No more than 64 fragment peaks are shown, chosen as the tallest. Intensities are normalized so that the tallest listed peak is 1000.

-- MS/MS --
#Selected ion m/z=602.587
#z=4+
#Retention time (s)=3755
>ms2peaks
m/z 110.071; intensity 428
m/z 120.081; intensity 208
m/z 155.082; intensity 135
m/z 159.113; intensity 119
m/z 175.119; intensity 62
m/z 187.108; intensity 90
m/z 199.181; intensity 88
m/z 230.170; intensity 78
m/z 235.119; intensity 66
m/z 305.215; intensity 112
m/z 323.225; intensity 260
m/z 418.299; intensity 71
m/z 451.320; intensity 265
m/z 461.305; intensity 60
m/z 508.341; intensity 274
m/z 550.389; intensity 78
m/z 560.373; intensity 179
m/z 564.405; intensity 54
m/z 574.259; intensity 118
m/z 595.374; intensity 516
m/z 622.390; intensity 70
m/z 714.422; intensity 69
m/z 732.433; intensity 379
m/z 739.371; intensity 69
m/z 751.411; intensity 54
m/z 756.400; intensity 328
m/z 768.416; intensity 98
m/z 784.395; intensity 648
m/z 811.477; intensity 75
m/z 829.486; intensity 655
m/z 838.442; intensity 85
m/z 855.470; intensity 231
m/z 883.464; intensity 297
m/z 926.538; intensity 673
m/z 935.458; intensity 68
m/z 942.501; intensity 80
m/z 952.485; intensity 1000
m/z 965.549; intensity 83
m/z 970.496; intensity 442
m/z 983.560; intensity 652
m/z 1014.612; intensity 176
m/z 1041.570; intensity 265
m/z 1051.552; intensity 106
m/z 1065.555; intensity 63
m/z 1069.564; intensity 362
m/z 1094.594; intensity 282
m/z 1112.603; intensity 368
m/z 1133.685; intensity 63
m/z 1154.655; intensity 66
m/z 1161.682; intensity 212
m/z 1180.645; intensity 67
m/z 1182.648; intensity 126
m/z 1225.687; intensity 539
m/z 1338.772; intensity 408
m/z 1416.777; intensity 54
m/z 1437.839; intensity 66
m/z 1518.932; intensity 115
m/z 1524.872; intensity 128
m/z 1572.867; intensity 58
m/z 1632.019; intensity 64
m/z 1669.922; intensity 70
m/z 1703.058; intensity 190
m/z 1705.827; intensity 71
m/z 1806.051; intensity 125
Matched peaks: 110.071 [Imm-H], 155.082 [internal-GP], 159.113 [internal-VS-CO], 187.108 [internal-VS], 235.119 [internal-PH], 305.215 [tag ion], 451.320 [y1], 508.341 [y2], 574.259 [b5], 595.374 [y3], 714.422 [y4-H2O], 732.433 [y4], 756.400 [a7], 784.395 [b7], 811.477 [y5-H2O], 829.486 [y5], 855.470 [a8], 883.464 [b8], 926.538 [y6], 942.501 [a9], 952.485 [b9-H2O], 965.549 [y7-H2O], 970.496 [b9], 983.560 [y7], 1041.570 [a10], 1051.552 [b10-H2O], 1069.564 [b10], 1094.594 [y8-H2O], 1112.603 [y8], 1154.655 [a11], 1182.648 [b11], 1225.687 [y9], 1338.772 [y10], 1437.839 [y11], 1524.872 [y12]
Candidate peptides: {"NSDRTPLVSVLLEGPPHSGK(+304.21)": "almost certain, 99%"}
Modified residues: a TMTpro tag on K20
Formula: C99[13C]7H176N28[15N]2O33
Calculated mass: 2406.3192 Da
Matched intensity: 78%
Backbone bonds with an ion: 14 of 19
Protein: Vesicle-fusing ATPase (Nsf, Q9QUL6)
Order not fixed by the main ion series: N1-T5, P6-L7

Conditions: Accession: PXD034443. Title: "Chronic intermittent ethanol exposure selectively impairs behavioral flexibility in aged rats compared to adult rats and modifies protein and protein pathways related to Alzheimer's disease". Derived from Rattus norvegicus. Sample conditions: material: hippocampus; time: aged (70 weeks old at start); tmt mix: ethanol gavage and water gavage rats; fraction: 3. The enzyme used for digestion was trypsin. Recorded on Q Exactive HF.